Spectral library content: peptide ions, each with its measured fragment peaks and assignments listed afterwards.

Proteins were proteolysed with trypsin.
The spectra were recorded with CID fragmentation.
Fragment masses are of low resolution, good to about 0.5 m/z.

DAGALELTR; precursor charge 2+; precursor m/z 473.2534
	569.90	100
	463.96	57 = prec-H2O 2+
	455.35	55
	456.22	45
	631.42	39 = y(5)
	518.33	29 = y(4)
	454.58	26
	428.25	24 = b(5)
	464.78	21
	759.54	20 = y(7)
	315.11	19 = b(4)
	255.20	15
	249.08	15
	429.14	13
	634.26	12
	389.30	12 = y(3)
	415.76	11 = y(8) 2+
	571.06	10
	442.04	10
	244.13	10 = b(3)
	450.61	9
	447.05	9
	460.87	9
	632.46	9 = y(5) isotope
	702.49	9 = y(6)
	277.14	8
	399.93	8
	459.92	8
	437.26	8
	276.26	8 = y(2)
	413.59	7
	187.13	7 = b(2)
	357.20	7
	635.14	7
	587.50	7
	542.05	7
	272.18	7
	443.20	7
	531.57	7
	427.27	7
	175.09	7 = y(1)
	430.46	6
	451.28	6
	361.15	6
	444.57	6
	419.30	6
	343.19	6
	278.17	6
	449.30	6
	186.26	6
	557.22	5 = b(6)
	445.28	5
	457.45	5
	436.28	5
	371.39	5
	670.47	5 = b(7)
	417.19	5
	458.21	5
	466.42	5
	462.02	5
	659.60	5
	488.38	5
	334.17	5
	441.21	5
Confidence in the match: high

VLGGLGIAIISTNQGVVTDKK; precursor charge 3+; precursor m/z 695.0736
	936.35	100 = y(19) 2+
	937.09	30
	823.27	17
	677.44	12
	822.43	10 = y(16) 2+
	992.88	9 = y(20) 2+
	662.23	9 = y(20) 3+
	907.76	7
	793.95	6 = y(15) 2+
	678.49	6
	855.10	6
	659.36	5
	737.73	5
	937.69	4
	668.53	4
	864.47	4
	879.45	4
	681.23	3
	686.61	3
	835.48	3
	993.69	3
	868.32	3
	682.63	3
	679.51	3
	656.58	3
	807.89	3
	213.12	3 = b(2)
	746.70	3
	684.42	3
	792.90	2
	564.36	2
	685.93	2
	794.77	2
	861.67	2
	675.49	2
	748.95	2
	667.38	2
	683.48	2
	908.70	2
	738.61	2
	663.36	2
	830.30	2
	619.57	2
	592.54	2
	845.69	2
	957.75	2
	650.52	2
	652.46	2
	929.65	2
	651.35	2
	927.86	2
	603.99	2
	589.11	2
	841.51	2
	645.97	2
	955.89	2
	545.32	2
	874.54	2
	556.78	2
	785.33	2
	943.10	2
	949.58	2
	665.28	2
	911.42	2
Confidence in the match: high

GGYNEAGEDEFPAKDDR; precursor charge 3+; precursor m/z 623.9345
	675.51	100 = y(12) 2+
	639.96	76 = y(11) 2+
	797.08	53 = y(14) 2+
	740.02	38 = y(13) 2+
	586.14	17 = y(15) 3+ or y(5)-H2O
	606.32	14
	546.99	12 = y(9) 2+
	221.02	11
	605.36	11 = y(16) 3+
	504.20	11 = b(5)-NH3
	575.32	10 = b(6)-NH3
	290.07	9 = y(2)
	521.20	9 = b(5)
	612.14	9
	424.79	9 = y(7) 2+
	791.12	8 = b(15) 2+
	592.22	8 = b(6)
	369.13	8
	295.10	8
	580.41	8
	797.98	8
	782.27	7
	611.24	7 = y(10) 2+
	607.21	6
	788.45	6
	640.77	5
	878.71	5
	614.98	5
	476.22	5
	351.32	5
	676.37	5
	489.31	5 = y(8) 2+
	278.05	5 = b(3)
	731.11	5
	614.13	5
	206.98	4
	375.19	4 = b(4)-NH3
	828.66	4
	596.86	4
	989.51	4
	281.03	3
	503.35	3
	579.46	3
	525.84	3
	740.97	3
	602.60	3
	486.21	3
	505.17	3 = b(5)-NH3 isotope
	392.15	3 = b(4)
	586.83	3
	593.39	3 = b(6) isotope
	490.37	3
	493.31	2
	778.69	2
	522.16	2 = b(5) isotope
	870.53	2
	701.44	2 = y(6)
	1060.56	2
	779.61	2
	598.23	2
	603.37	2
	557.29	2
	458.26	2
	506.33	2
Confidence in the match: high